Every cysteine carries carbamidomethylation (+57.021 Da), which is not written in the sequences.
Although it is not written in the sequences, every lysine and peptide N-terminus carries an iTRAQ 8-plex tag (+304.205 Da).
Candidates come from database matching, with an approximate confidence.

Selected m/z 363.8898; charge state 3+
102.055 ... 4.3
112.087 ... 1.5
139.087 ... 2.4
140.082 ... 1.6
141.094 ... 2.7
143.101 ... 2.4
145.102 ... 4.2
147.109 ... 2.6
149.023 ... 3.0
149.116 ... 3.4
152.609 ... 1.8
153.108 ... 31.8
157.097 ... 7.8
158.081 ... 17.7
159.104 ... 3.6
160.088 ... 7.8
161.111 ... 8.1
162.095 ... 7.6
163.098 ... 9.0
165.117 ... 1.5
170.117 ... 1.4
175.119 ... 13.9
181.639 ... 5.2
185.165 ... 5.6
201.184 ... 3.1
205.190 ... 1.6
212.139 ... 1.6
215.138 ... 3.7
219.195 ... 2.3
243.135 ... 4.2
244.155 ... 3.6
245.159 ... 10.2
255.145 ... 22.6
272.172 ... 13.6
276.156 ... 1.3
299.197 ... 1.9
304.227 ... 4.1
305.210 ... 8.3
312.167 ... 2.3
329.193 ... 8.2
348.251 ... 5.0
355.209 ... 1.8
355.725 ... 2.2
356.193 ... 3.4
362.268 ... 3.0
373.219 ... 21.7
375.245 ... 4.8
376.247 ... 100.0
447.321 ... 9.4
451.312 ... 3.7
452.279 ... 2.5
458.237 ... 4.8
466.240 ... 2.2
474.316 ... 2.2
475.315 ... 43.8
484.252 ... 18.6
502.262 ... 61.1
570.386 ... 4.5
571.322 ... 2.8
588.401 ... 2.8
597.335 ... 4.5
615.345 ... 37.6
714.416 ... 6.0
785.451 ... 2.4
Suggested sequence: AVIETPR
Match confidence: confident
Mods: only the fixed ones | Chemical formula: C41[13C]7H84N13[15N]O14 | Monoisotopic mass: 1088.6497 Da | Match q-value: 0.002 | Neutral mass: 1088.648 Da | Order not fixed by the main ion series: none
Peak assignments: 102.055 = E immonium, 112.087 = R-NH3 immonium, 175.119 = y1, 215.138 = int. IE-CO, 243.135 = int. IE, 255.145 = y2-NH3, 272.172 = y2, 305.210 = cleaved tag, 348.251 = a1, 355.209 = y3-H2O, 356.193 = y3-NH3, 373.219 = y3, 376.247 = b1, 447.321 = a2, 475.315 = b2, 484.252 = y4-H2O, 502.262 = y4, 570.386 = b3-H2O, 588.401 = b3, 597.335 = y5-H2O, 615.345 = y5, 714.416 = y6

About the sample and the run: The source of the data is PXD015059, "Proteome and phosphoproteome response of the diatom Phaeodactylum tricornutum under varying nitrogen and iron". The sample material stems from Phaeodactylum tricornutum. Recorded for this sample: material: cells. Proteins were subjected to digestion with trypsin. Acquired on LTQ Orbitrap Velos.